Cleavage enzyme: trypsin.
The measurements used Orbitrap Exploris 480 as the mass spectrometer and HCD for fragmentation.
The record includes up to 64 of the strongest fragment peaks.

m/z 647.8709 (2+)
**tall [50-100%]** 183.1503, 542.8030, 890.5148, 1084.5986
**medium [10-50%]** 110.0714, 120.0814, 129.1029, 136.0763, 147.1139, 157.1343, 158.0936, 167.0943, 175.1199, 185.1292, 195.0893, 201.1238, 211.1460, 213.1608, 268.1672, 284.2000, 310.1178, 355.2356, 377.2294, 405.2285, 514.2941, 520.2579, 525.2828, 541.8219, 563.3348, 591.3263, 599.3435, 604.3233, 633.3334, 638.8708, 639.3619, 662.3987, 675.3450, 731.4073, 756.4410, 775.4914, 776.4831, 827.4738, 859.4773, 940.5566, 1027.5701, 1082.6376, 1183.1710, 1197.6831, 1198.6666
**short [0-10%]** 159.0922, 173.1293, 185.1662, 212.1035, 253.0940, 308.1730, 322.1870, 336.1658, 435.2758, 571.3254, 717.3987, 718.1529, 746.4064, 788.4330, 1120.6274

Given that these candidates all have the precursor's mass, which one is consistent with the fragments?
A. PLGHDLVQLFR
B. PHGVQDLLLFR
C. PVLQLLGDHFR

Candidate A. Matched b and y fragment ions: 19 for A, 6 for B and 5 for C.

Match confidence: 0.99
Fragment assignments: Imm-H at 110.0714 | Imm-F at 120.0814 | y1-NH3 at 158.0936 | int GH-CO at 167.0943 | y1 at 175.1199 | a2 at 183.1503 | int LV-CO at 185.1662 | int GH at 195.0893 | b2 at 211.1460 | int LV at 213.1608 | int HD at 253.0940 | b3 at 268.1672 | b6-H2O++ at 308.1730 | int GHD at 310.1178 | y2 at 322.1870 | a4 at 377.2294 | b4 at 405.2285 | y3 at 435.2758 | y8++ at 514.2941 | b5 at 520.2579 | y9++ at 542.8030 | y4 at 563.3348 | y10++ at 599.3435 | b6 at 633.3334 | p-H2O++ at 638.8708 | p-NH3++ at 639.3619 | y5 at 662.3987 | y6 at 775.4914 | y7 at 890.5148 | y8 at 1027.5701 | y9 at 1084.5986 | b10 at 1120.6274 | y10 at 1197.6831